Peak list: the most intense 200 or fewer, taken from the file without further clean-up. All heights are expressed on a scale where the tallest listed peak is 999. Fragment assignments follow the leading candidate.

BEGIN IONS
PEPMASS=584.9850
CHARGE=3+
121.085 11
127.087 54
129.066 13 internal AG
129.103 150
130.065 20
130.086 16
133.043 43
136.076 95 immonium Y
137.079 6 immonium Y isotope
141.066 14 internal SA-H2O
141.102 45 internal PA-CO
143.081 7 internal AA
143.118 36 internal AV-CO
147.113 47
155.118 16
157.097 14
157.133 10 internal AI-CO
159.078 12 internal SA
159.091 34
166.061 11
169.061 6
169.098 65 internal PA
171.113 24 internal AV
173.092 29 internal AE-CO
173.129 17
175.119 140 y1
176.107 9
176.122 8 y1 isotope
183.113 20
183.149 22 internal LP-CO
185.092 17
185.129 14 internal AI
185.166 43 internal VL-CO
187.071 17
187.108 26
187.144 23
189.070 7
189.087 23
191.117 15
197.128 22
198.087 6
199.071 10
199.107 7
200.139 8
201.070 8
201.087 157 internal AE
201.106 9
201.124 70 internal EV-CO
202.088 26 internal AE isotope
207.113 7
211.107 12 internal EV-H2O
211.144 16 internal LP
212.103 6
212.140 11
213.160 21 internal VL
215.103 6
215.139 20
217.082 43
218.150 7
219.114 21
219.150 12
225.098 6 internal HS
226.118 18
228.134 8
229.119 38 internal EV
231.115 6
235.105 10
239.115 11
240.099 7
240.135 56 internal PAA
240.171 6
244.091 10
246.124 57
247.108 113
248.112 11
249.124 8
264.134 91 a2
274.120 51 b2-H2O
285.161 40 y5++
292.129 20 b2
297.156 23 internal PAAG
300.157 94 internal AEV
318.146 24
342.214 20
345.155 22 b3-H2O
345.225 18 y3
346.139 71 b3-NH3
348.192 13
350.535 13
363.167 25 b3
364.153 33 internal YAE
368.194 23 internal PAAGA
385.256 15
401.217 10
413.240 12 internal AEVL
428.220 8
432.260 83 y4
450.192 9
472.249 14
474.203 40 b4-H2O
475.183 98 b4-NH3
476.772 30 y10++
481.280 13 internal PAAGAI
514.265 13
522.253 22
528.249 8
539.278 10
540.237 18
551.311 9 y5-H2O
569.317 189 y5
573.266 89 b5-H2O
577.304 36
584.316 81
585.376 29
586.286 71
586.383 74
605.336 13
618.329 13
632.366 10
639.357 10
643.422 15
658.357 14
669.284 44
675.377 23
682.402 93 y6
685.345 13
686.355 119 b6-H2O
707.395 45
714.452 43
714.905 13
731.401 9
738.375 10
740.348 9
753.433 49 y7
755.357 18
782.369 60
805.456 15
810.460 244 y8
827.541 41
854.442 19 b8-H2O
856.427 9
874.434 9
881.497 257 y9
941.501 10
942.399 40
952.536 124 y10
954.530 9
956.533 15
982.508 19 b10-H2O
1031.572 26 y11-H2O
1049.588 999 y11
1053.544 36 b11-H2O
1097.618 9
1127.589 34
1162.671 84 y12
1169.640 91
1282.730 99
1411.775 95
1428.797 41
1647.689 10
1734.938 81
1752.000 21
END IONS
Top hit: QYAEVLPAAGAIHSAVR, probability 0.99
Modified residues: none
Molecular formula: C78H125N23O23
Mass error: +0.7 ppm
Precursor neutral mass: 1751.933 Da
Residues the ladder does not order: Q1-Y2, E4-V5, A15-V16

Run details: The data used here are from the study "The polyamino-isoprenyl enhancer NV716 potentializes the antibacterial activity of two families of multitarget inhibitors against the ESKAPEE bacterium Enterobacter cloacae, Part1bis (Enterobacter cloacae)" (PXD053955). Sample source (organism): Enterobacter cloacae. Conditions of this sample: strain: ATCC 23355; material: cell lysate; extract: streptavidin enrichment of click-labelled proteins. Cleavage enzyme: trypsin. The instrument used was Q Exactive Plus. Multiply charged fragments may be listed at their singly charged m/z, since the data were charge-deconvoluted.